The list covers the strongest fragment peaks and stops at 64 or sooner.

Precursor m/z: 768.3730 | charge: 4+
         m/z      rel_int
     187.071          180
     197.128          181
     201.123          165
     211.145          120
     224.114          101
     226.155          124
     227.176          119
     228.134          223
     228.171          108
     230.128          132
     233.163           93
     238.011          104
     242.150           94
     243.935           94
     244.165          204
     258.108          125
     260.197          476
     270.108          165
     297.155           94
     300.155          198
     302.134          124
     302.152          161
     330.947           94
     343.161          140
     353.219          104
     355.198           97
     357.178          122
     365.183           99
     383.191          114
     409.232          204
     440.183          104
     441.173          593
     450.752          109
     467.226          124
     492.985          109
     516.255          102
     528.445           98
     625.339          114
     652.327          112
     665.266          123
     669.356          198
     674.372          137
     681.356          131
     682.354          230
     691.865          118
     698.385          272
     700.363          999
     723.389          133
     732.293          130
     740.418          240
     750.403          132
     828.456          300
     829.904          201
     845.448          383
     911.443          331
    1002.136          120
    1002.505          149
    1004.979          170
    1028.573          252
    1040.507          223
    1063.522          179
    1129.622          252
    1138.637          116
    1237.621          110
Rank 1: VKGEIGNFM(+15.99)AWYDYNHTTVKPGGNDIK, probability 0.90
Calculated mass: 3069.4655 Da | Precursor error: -0.8 ppm | Backbone bonds with an ion: 11 of 26 | Source protein: Uncharacterized protein (CT1804, Q8KBI3) | Protein positions: 303-329 | Protein's organism: Chlorobaculum tepidum | Neutral mass: 3069.463 Da | Residues whose order the peaks leave open: V1-K2, G3-N7, M9-A10, D13-H16, T18-V19, P21-D25, I26-K27
Marked peaks: 211.15 [b2-NH3], 228.17 [b2], 260.20 [y2], 300.16 [internal GEI], 343.16 [internal NDI], 357.18 [internal GEIG], 441.17 [internal PGGND], 681.36 [b7-NH3], 682.35 [y7-H2O], 698.39 [b7], 700.36 [y7], 828.46 [y8], 829.90 [y15++], 845.45 [b8], 911.44 [y16++], 1028.57 [y10], 1063.52 [b10], 1129.62 [y11]

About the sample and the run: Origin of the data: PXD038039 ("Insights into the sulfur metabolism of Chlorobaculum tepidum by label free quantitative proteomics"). The sample was obtained from Chlorobaculum tepidum TLS. Conditions of this sample: material: whole cell lysate; time: 20 hours post incubation. The protease here was trypsin. For these spectra the fragmentation method was HCD.